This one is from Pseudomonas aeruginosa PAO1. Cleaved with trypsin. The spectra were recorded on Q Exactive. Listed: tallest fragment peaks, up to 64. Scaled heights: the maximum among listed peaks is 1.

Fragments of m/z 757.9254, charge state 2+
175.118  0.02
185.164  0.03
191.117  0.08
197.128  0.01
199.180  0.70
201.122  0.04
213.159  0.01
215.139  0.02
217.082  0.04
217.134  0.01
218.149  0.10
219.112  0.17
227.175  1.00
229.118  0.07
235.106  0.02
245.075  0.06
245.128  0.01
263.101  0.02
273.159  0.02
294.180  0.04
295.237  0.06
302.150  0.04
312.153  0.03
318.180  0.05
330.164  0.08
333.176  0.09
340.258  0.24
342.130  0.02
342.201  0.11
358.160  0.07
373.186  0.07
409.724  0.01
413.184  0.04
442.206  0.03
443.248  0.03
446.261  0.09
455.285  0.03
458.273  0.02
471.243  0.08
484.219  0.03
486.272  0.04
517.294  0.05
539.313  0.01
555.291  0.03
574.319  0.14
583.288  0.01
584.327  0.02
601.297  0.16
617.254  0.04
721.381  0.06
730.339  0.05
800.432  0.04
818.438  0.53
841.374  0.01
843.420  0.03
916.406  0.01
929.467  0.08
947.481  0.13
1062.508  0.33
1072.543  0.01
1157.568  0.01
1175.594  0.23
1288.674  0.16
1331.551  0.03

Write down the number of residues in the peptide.
Length: 14 residues.

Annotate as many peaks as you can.
m/z 218.149: y2
m/z 333.176: y3
m/z 446.261: y4
m/z 517.294: y5
m/z 574.319: y6
m/z 721.381: y7
m/z 818.438: y8
m/z 409.724: y8(2+)
m/z 947.481: y9
m/z 1062.508: y10
m/z 1175.594: y11
m/z 1288.674: y12
m/z 227.175: b2
m/z 340.258: b3
m/z 201.122: y2-17
m/z 800.432: y8-18
m/z 929.467: y9-18
m/z 199.180: a2
m/z 217.082: internal DE-28
m/z 217.134: internal PF-28
m/z 229.118: internal LD
m/z 245.075: internal DE
m/z 245.128: internal PF
m/z 302.150: internal PFG
m/z 342.130: internal DEP
m/z 342.201: internal LLD
m/z 358.160: internal LDE
m/z 373.186: internal PFGA
m/z 455.285: internal LLLD
m/z 471.243: internal LLDE
m/z 486.272: internal PFGAL
m/z 601.297: internal PFGALD

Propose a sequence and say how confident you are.
ILLLDEPFGALDAK - 99%